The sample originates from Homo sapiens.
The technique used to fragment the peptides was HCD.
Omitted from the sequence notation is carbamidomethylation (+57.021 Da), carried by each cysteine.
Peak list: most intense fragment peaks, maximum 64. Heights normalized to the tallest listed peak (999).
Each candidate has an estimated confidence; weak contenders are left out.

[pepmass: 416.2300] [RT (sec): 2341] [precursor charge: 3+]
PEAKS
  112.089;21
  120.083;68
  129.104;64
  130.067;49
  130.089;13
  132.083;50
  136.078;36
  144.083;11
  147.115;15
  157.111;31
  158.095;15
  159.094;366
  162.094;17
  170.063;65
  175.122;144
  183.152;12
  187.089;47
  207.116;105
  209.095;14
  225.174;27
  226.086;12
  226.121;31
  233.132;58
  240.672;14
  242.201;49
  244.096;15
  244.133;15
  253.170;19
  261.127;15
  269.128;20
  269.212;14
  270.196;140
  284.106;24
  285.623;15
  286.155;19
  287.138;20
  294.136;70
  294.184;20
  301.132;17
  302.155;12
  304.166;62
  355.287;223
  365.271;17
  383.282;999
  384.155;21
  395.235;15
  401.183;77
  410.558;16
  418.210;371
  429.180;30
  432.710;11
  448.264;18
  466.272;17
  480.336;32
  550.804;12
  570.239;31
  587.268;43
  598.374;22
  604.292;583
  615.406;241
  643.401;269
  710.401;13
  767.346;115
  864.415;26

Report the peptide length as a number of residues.
9 residues long.

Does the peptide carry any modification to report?
None.

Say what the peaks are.
y1 +R at 175.122; y2 +E at 304.166; y3 +N at 418.210; y4 +W at 604.292; y6 +PY at 864.415; y6^2+ at 432.710; b2 +RL at 270.196; b3 +L at 383.282; b4 +P at 480.336; b4^2+ at 240.672; b5 +Y at 643.401; y1-H2O at 157.111; y1-NH3 at 158.095; y2-H2O at 286.155; y2-NH3 at 287.138; y3-NH3 at 401.183; y4-NH3 at 587.268; y4-NH3^2+ at 294.136; b2-NH3 at 253.170; b3-H2O at 365.271; a2 at 242.201; a3 at 355.287; a5 at 615.406; prec-NH3^3+ at 410.558; int NE-H2O at 226.086; int PY-CO at 233.132; int NE at 244.096; int PY at 261.127; int WN at 301.132; imm. R-NH3 at 112.089; imm. Y at 136.078; imm. W at 159.094

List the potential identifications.
RLLPYWNER
How sure: almost certain, 99%

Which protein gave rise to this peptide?
Bisphosphoglycerate mutase (BPGM, P07738), residues 164 to 172.

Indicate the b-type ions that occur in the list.
b2, b3, b4 and b5.